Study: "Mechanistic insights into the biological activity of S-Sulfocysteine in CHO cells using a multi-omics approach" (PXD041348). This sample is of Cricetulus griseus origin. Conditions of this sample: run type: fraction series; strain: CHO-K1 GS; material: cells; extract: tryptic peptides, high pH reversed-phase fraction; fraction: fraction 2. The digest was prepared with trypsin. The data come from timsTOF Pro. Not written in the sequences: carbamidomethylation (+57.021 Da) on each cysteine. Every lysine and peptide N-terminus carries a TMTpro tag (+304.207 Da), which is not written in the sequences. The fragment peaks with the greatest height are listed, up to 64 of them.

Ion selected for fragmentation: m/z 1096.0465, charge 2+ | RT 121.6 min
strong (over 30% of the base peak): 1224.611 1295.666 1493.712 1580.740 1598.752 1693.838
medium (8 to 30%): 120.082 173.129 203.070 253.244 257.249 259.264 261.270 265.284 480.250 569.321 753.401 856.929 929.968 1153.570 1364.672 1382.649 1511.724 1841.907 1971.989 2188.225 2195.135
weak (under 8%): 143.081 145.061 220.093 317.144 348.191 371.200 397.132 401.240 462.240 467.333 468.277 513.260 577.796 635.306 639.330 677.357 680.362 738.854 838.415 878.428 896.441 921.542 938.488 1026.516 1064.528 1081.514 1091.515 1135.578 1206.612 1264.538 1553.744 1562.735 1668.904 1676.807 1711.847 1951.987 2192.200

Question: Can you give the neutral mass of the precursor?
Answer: A neutral mass of 2190.078 Da follows from (m/z − 1.00728) × 2.

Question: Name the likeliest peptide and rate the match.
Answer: YTPSGQSGAAASESLFISN
Estimated confidence: 0.99

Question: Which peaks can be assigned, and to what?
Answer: b11 at 1295.666, b15-H2O at 1693.838, b10 at 1224.611, b14-H2O at 1580.740, b13-H2O at 1493.712, b14 at 1598.752, b9 at 1153.570, b12-H2O at 1364.672, F immonium at 120.082, b2 at 569.321, y4 at 480.250, b13 at 1511.724, b17 at 1971.989, y2-NH3 at 203.070, b16-NH3 at 1841.907, b4 at 753.401, b6 at 938.488, int AA at 143.081, b8-H2O at 1064.528, b1 at 468.277, y2 at 220.093, y8 at 896.441, b9-H2O at 1135.578, int SLF at 348.191, y6 at 680.362, int SG at 145.061, b10-H2O at 1206.612, b15 at 1711.847, y11-H2O at 1091.515, y8-H2O at 878.428, y4-H2O at 462.240

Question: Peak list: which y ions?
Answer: y2, y4, y6 and y8.

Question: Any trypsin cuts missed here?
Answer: Missed cleavages: none.